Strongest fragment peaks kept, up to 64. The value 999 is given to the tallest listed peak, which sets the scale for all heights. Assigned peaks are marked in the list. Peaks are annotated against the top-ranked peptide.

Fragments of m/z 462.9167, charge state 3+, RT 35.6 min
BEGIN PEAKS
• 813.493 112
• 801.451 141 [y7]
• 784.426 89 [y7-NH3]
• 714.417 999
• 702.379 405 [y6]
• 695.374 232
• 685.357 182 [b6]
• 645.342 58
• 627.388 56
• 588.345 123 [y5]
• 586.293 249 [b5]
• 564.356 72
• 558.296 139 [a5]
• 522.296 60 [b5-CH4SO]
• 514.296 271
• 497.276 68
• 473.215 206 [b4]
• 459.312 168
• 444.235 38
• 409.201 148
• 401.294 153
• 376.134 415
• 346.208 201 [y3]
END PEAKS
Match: M(ox)IDPIVNELAQK (high, 90%)
Monoisotopic mass: 1385.7225 Da
Cleavages seen: 5 of 11
Observed mass: 1385.728 Da
Residues whose order the peaks leave open: M1-P4, E8-L9, A10-K12

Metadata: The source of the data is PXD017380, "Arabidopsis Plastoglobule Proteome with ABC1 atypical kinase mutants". The sample derives from Arabidopsis thaliana. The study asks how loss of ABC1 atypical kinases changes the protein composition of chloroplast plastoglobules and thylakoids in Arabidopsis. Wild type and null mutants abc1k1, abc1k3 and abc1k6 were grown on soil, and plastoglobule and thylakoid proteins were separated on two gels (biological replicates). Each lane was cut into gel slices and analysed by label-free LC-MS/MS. Recorded for this sample: strain: Col-0; time: 2.5 weeks growth; medium: soil, 16 hour photoperiod. The protease here was trypsin. Instrument | Q Exactive.